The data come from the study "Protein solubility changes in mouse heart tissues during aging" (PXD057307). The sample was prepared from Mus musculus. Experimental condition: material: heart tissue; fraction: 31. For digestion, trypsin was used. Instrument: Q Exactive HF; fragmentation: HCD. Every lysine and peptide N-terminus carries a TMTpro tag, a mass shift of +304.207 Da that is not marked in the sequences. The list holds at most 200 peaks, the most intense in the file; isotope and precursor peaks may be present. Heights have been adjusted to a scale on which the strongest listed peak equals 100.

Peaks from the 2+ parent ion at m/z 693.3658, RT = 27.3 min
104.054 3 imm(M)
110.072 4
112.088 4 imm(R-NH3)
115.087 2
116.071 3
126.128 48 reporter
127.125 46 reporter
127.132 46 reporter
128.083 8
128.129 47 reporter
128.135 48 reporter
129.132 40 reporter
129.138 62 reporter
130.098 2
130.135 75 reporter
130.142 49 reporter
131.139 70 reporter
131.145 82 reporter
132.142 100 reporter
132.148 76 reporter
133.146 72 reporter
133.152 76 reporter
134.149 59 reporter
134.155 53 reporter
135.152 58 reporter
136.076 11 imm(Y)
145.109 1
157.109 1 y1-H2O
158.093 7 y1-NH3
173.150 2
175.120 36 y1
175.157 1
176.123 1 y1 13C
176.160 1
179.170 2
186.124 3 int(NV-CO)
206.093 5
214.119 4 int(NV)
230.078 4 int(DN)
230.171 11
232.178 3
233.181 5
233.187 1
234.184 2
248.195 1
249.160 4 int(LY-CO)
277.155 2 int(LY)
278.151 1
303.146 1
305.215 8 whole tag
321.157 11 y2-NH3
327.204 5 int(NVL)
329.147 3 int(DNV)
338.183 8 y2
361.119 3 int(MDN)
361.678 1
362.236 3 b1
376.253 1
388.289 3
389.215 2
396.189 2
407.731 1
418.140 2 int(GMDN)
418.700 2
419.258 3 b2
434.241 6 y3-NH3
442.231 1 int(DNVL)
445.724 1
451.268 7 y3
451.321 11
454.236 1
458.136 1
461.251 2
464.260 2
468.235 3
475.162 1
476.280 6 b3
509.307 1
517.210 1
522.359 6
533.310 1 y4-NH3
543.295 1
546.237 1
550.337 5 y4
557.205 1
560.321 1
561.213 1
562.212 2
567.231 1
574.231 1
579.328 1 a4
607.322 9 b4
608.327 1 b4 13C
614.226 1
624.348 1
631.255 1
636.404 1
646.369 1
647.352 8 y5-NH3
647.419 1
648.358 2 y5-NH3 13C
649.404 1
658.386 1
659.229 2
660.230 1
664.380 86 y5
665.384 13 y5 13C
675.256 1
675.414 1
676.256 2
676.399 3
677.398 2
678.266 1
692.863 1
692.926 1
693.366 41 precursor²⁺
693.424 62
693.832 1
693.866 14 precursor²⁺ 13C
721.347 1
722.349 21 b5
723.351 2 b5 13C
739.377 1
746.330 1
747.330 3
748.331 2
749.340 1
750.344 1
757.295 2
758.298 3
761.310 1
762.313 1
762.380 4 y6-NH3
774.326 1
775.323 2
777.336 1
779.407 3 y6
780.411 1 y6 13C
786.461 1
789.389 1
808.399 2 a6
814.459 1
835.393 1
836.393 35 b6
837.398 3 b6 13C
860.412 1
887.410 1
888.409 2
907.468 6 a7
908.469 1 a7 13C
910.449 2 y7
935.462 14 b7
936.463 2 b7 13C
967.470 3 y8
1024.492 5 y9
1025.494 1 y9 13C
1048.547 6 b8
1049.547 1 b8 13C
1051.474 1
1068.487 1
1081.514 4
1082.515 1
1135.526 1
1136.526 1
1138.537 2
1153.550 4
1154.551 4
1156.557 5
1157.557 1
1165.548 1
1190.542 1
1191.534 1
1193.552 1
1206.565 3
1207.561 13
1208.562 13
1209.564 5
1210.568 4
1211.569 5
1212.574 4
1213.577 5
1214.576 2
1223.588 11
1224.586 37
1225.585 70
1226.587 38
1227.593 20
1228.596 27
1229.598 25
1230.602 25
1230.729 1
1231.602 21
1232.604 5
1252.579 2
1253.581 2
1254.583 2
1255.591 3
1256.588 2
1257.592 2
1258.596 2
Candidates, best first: {"GGGMDNVLYR": "near certain"}
Precursor neutral mass: 1384.717 Da